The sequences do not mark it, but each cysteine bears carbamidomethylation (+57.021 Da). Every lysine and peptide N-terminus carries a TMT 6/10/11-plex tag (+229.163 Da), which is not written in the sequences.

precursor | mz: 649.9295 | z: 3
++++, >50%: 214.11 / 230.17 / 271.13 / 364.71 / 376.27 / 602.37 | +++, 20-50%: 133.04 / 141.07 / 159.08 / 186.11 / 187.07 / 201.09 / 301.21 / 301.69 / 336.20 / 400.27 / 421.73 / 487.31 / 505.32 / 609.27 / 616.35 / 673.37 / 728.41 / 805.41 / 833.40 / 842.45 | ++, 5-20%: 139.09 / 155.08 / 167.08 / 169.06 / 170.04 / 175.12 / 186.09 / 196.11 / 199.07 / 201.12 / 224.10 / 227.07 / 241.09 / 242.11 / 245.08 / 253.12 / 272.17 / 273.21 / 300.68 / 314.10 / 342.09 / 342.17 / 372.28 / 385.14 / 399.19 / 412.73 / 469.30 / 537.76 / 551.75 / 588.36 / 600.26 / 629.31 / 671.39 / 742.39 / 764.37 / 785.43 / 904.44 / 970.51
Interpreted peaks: 133.04 = C(cam) immonium, 201.09 = y2-H2O, 230.17 = whole tag, 273.21 = a1, 301.21 = b1, 372.28 = a2, 400.27 = b2, 469.30 = b3-H2O, 487.31 = b3, 588.36 = a4, 616.35 = b4, 673.37 = b5, 805.41 = a6, 833.40 = b6, 904.44 = b7
Interpretation: AVSEGCAS[Phospho]EDEVEGEA
Conf.: 0.90
Mods: phosphorylation on S8 | Chemical formula: C71[13C]4H120N18[15N]O37PS | Theoretical neutral mass: 1946.7655 Da | Precursor error: +0.6 ppm | Share of listed intensity explained: 27% | Backbone bonds with an ion: 7 of 15 | Measured neutral mass: 1946.767 Da

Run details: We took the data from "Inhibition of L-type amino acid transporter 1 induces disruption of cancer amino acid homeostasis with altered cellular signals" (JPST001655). Species: Homo sapiens. Sample details: material: biliary tract cancer cells; strain: KKU-100; time: 15 min; extract: Fe(III)-IMAC phosphopeptide enrichment. Protease: trypsin. Measurements were performed with Q Exactive as the instrument.